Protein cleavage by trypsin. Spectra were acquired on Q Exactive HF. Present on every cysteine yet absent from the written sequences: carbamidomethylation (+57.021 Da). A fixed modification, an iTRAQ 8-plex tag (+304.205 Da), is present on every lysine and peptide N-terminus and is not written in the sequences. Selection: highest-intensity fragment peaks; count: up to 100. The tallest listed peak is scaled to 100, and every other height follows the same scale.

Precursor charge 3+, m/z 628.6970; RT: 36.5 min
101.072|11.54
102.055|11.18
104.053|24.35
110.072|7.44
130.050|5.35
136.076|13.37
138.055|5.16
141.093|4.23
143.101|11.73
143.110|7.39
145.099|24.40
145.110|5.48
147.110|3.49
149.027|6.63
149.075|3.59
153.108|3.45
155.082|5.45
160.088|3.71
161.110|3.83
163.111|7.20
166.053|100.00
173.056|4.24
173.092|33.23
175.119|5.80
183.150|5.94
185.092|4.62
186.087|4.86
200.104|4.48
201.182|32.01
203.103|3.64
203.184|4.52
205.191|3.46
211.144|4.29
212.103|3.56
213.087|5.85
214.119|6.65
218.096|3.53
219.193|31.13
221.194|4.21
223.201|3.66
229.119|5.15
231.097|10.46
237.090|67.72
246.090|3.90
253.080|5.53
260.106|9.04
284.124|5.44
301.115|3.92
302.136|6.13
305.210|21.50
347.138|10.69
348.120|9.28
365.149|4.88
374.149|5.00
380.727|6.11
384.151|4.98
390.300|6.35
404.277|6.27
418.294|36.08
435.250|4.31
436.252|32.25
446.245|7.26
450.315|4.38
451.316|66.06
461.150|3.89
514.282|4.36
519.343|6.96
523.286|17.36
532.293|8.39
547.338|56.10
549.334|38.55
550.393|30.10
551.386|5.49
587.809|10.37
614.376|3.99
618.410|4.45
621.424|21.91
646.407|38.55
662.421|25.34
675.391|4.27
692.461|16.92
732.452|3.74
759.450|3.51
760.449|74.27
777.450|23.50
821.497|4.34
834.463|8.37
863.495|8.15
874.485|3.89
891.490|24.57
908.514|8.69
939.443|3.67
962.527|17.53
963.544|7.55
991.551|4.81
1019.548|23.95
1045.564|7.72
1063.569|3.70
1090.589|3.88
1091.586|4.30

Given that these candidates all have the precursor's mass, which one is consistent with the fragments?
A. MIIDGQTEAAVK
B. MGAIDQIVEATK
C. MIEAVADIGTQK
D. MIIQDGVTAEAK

A
Matched b and y ions by option: 12 for A, 2 for B, 3 for C and 5 for D.

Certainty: 99%
Annotation: imm Q 101.07 | imm E 102.06 | imm M 104.05 | int. TEA-18 284.12 | int. DGQ 301.12 | int. TEA 302.14 | tag ion 305.21 | b1 436.25 | y1 451.32 | b2 549.33 | y2 550.39 | y3 621.42 | b3 662.42 | y4 692.46 | b4-18 759.45 | b4 777.45 | y5 821.50 | b5 834.46 | b6 962.53 | b7-18 1045.56 | b7 1063.57 | y8-17 1090.59 | y8-17 M+1 1091.59